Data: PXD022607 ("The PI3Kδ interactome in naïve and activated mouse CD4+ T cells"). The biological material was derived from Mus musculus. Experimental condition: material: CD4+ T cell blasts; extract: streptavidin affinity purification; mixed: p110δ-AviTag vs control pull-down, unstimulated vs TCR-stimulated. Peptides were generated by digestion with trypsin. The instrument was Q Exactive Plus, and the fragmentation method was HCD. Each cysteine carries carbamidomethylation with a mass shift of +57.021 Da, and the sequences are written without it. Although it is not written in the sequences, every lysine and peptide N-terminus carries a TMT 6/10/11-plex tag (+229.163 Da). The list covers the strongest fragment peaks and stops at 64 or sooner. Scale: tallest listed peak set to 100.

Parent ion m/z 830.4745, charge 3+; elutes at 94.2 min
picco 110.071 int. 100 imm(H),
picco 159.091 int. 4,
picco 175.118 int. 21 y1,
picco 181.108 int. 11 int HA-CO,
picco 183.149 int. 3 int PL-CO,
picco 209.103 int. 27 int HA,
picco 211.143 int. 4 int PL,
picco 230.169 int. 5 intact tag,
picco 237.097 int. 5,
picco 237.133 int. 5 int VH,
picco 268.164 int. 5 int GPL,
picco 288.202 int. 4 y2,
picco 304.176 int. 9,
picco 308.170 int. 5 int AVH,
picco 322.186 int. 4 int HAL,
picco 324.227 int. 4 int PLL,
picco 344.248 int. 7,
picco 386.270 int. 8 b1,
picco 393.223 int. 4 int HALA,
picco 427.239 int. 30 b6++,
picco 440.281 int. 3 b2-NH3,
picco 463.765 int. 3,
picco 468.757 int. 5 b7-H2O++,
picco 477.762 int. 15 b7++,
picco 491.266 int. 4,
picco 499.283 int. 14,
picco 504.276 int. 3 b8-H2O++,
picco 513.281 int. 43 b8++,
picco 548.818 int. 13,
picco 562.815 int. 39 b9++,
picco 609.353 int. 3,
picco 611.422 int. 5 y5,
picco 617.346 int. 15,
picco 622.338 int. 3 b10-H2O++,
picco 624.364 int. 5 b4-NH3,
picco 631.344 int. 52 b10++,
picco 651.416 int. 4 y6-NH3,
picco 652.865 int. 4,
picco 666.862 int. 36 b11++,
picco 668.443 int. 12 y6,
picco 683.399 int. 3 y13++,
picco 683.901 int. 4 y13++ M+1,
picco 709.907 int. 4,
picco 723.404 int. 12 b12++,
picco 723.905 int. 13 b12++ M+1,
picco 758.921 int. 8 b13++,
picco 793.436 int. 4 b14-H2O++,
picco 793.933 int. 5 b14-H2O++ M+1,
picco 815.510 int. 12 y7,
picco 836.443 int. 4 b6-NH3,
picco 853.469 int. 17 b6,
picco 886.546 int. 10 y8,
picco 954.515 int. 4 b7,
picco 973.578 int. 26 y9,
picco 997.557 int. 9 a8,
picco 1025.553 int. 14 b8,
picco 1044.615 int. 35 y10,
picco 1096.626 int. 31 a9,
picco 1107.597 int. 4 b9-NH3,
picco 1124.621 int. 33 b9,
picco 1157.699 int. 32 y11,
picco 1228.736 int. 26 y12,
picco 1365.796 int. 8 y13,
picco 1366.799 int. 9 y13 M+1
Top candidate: RAPSPDTAVHALASAFGPLLLR (high)
Modifications: only the fixed ones; Molecular formula: C110[13C]4H186N31[15N]O30; Precursor error: -4.0 ppm; Matched intensity: 90%; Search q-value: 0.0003; Measured neutral mass: 2488.402 Da; Stretches of unproven order: A2-D6, P18-L20